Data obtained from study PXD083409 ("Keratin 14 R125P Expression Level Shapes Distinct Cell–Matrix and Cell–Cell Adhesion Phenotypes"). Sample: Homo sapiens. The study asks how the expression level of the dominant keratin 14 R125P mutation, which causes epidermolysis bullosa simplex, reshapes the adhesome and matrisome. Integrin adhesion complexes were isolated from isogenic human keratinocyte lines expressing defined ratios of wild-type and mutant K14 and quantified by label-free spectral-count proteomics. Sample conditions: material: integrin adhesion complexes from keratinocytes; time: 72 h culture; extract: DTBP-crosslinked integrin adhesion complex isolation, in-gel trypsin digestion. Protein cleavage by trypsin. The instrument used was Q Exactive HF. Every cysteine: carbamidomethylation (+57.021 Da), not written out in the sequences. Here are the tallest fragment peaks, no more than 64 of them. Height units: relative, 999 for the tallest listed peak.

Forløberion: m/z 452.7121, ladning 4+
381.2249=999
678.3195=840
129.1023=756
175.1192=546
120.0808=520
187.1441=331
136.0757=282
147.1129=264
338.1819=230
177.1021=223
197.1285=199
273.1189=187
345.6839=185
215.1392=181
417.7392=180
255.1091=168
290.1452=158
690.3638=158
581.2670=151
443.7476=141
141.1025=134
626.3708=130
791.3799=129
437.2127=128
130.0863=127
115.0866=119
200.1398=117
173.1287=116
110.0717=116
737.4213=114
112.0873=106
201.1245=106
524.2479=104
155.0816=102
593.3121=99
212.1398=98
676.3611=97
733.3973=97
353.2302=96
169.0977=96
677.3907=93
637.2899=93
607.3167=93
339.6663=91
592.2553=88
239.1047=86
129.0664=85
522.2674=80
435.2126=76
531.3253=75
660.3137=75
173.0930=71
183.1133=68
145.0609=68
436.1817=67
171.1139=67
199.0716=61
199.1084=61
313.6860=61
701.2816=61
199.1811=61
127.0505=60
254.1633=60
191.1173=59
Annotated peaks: 112.0873 [immonium R-17], 120.0808 [immonium F], 175.1192 [y1], 191.1173 [b3-18(2+)], 215.1392 [a2], 273.1189 [y2-17], 290.1452 [y2], 339.6663 [y6(2+)], 381.2249 [b3-18], 437.2127 [y3], 524.2479 [y4], 581.2670 [y5], 592.2553 [y10(2+)], 607.3167 [b5-18], 660.3137 [y6-18], 678.3195 [y6]
Shortlist:
1. ELRPEDDM[+15.9949]KPGSFDR (almost certain, 99%)
PTMs: oxidation on M8
Protein: Galanin peptides (GAL, P22466)
Protein positions: 65-79
Species: Homo sapiens
Order not shown by the fragments: E1-E5, D6-K9